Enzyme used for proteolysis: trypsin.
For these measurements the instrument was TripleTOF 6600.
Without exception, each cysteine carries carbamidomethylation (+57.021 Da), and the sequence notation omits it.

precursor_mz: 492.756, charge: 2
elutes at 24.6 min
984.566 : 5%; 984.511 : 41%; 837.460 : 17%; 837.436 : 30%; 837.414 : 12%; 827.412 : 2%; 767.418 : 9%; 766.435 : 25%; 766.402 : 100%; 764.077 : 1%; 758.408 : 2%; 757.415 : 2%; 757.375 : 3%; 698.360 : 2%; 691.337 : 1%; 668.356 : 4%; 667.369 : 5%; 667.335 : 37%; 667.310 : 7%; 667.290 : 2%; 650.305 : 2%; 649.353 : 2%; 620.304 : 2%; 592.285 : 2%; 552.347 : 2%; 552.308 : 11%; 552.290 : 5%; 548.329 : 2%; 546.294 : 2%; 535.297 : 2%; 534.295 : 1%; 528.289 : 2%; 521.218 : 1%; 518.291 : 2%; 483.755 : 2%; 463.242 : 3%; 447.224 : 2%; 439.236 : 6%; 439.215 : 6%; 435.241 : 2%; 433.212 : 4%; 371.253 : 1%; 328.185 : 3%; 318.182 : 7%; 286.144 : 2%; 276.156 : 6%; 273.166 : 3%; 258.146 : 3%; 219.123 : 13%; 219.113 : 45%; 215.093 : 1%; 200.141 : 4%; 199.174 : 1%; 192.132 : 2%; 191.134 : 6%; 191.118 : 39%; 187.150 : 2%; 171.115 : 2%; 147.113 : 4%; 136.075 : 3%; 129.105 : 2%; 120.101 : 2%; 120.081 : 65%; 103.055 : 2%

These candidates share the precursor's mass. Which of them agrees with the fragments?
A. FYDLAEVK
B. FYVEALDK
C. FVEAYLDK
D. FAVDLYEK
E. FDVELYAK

D (FAVDLYEK). Matched ions (b and y): 2 for A, 2 for B, 3 for C, 11 for D and 2 for E.

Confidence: near certain
Peak labels: 147.113 = y1, 276.156 = y2, 439.215 = y3, 552.308 = y4, 667.335 = y5, 766.402 = y6, 837.436 = y7, 219.113 = b2, 318.182 = b3, 433.212 = b4, 546.294 = b5, 258.146 = y2-H2O, 534.295 = y4-H2O, 650.305 = y5-NH3, 528.289 = b5-H2O, 691.337 = b6-H2O, 191.118 = a2, 483.755 = precursor-H2O(2+), 984.511 = precursor, 171.115 = internal AV, 328.185 = internal VDL, 120.081 = immonium F, 136.075 = immonium Y